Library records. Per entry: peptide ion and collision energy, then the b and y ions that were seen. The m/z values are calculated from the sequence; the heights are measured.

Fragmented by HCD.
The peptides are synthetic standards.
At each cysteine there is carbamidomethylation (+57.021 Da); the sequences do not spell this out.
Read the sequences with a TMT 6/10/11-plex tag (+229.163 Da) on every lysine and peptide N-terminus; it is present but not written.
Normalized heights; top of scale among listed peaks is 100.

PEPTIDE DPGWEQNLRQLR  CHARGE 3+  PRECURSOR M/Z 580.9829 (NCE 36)
  175.1190: 26 "y1"
  288.2030: 3 "y2"
  343.2270: 2 "y5++"
  345.1971: 42 "b1"
  400.2485: 1 "y6++"
  416.2616: 5 "y3"
  442.2499: 1 "b2"
  464.2778: 17 "y7++"
  499.2714: 23 "b3"
  621.8387: 1 "y9++"
  650.3495: 3 "y10++"
  663.3436: 5 "b9++"
  685.3507: 17 "b4"
  698.8759: 100 "y11++"
  727.3729: 5 "b10++"
  783.9149: 6 "b11++"
  814.3933: 12 "b5"
  942.4518: 2 "b6"
  1056.4948: 1 "b7"

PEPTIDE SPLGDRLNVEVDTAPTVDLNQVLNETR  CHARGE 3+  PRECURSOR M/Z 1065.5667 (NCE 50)
  175.1190: 73 "y1"
  276.1666: 76 "y2"
  317.2022: 100 "b1"
  405.2092: 9 "y3"
  414.2550: 10 "b2"
  428.2479: 15 "b6++"
  484.7899: 1 "b7++"
  519.2521: 15 "y4"
  527.3391: 48 "b3"
  541.8114: 16 "b8++"
  584.3605: 33 "b4"
  632.3362: 21 "y5"
  655.8669: 35 "b10++"
  699.3875: 64 "b5"
  701.3702: 2 "y12++"
  705.4011: 10 "b11++"
  731.4046: 15 "y6"
  762.9146: 62 "b12++"
  785.4152: 2 "y14++"
  813.4385: 25 "b13++"
  848.9570: 9 "b14++"
  855.4886: 6 "b6"
  859.4632: 8 "y7"
  897.4834: 5 "b15++"
  968.5726: 2 "b7"
  973.5061: 13 "y8"
  997.5414: 3 "b17++"
  1082.6156: 5 "b8"
  1086.5902: 32 "y9"
  1111.5969: 5 "b19++"
  1201.6172: 8 "y10"
  1300.6855: 3 "y11"
  1310.7266: 7 "b10"
  1338.7239: 2 "b23++"
  1401.7333: 2 "y12"
  1409.7950: 2 "b11"
  1439.7489: 2 "y26++"
  1498.7860: 4 "y13"
  1524.8219: 10 "b12"

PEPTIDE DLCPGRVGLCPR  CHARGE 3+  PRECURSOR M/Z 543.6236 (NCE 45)
  175.1190: 71 "y1"
  272.1717: 30 "y2"
  345.1971: 100 "b1"
  432.2024: 12 "y3"
  458.2812: 61 "b2"
  464.7473: 17 "b6++"
  506.2794: 14 "y9++"
  514.2814: 3 "b7++"
  542.7922: 22 "b8++"
  545.2864: 9 "y4"
  586.2948: 5 "y10++"
  599.3342: 8 "b9++"
  602.3079: 61 "y5"
  618.3119: 63 "b3"
  642.8368: 28 "y11++"
  679.3495: 3 "b10++"
  701.3763: 41 "y6"
  715.3646: 2 "b4"
  772.3861: 9 "b5"
  1011.5516: 5 "y9"
  1084.5770: 3 "b8"
  1171.5823: 2 "y10"
  1197.6611: 1 "b9"

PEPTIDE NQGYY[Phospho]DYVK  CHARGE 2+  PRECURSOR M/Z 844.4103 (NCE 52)
  344.2131: 100 "b1"
  376.2757: 47 "y1"
  472.2717: 32 "b2"
  475.3441: 11 "y2"
  529.2932: 29 "b3"
  638.4075: 7 "y3"
  692.3565: 8 "b4"
  753.4344: 1 "y4"
  935.3862: 1 "b5"
  1050.4131: 2 "b6"

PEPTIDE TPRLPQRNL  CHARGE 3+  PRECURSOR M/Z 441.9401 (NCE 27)
  132.1019: 8 "y1"
  246.1448: 6 "y2"
  292.6895: 84 "b3++"
  314.1823: 49 "y5++"
  331.2179: 33 "b1"
  349.2315: 33 "b4++"
  370.7243: 7 "y6++"
  397.7579: 6 "b5++"
  402.2459: 10 "y3"
  428.2707: 10 "b2"
  461.7872: 46 "b6++"
  497.3012: 24 "y8++"
  530.3045: 10 "y4"
  539.8378: 6 "b7++"
  627.3573: 100 "y5"
  740.4413: 25 "y6"

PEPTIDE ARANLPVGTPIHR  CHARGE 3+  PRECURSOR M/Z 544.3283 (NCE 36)
  175.1190: 100 "y1"
  229.1579: 4 "b2++"
  261.6610: 8 "y4++"
  301.2073: 8 "b1"
  312.1779: 4 "y2"
  321.6979: 16 "b4++"
  378.2399: 12 "b5++"
  426.7663: 20 "b6++"
  438.7561: 8 "y8++"
  476.3005: 12 "b7++"
  504.8112: 8 "b8++"
  522.3147: 24 "y4"
  555.3351: 28 "b9++"
  603.8615: 4 "b10++"
  623.3624: 4 "y5"
  660.4035: 20 "b11++"
  680.3839: 32 "y6"
  728.9329: 16 "b12++"
  755.4725: 12 "b5"
  779.4523: 16 "y7"
  876.5050: 40 "y8"
  1109.6628: 4 "b9"
  1319.7997: 4 "b11"

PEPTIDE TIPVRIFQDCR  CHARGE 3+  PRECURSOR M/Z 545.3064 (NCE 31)
  175.1190: 3 "y1"
  331.2179: 2 "b1"
  335.1496: 64 "y2"
  398.7657: 5 "b5++"
  444.3019: 8 "b2"
  450.1765: 1 "y3"
  528.8420: 2 "b7++"
  578.2351: 2 "y4"
  592.8713: 3 "b8++"
  595.8086: 1 "y9++"
  640.4232: 1 "b4"
  650.3848: 100 "b9++"
  652.3506: 1 "y10++"
  725.3035: 3 "y5"
  838.3876: 3 "y6"

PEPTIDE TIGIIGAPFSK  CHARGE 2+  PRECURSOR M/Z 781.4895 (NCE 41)
  331.2179: 64 "b1"
  376.2757: 27 "y1"
  444.3019: 27 "b2"
  463.3078: 33 "y2"
  501.3234: 92 "b3"
  610.3762: 8 "y3"
  614.4075: 63 "b4"
  707.4290: 100 "y4"
  727.4915: 24 "b5"
  778.4661: 16 "y5"
  784.5130: 39 "b6"
  835.4875: 40 "y6"
  855.5501: 24 "b7"
  948.5716: 20 "y7"
  1061.6556: 3 "y8"
  1099.6713: 2 "b9"
  1118.6771: 9 "y9"
  1231.7612: 3 "y10"

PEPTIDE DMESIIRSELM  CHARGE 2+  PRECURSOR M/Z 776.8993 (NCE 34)
  263.1424: 12 "y2"
  345.1971: 62 "b1"
  476.2376: 12 "b2"
  537.7944: 50 "b7++"
  581.3104: 12 "b8++"
  605.2802: 38 "b3"
  645.8317: 100 "b9++"
  692.3123: 38 "b4"
  702.3737: 50 "b10++"
  805.3963: 75 "b5"
  918.4804: 25 "b6"
  948.5182: 38 "y8"
  1077.5609: 12 "y9"
  1208.6013: 50 "y10"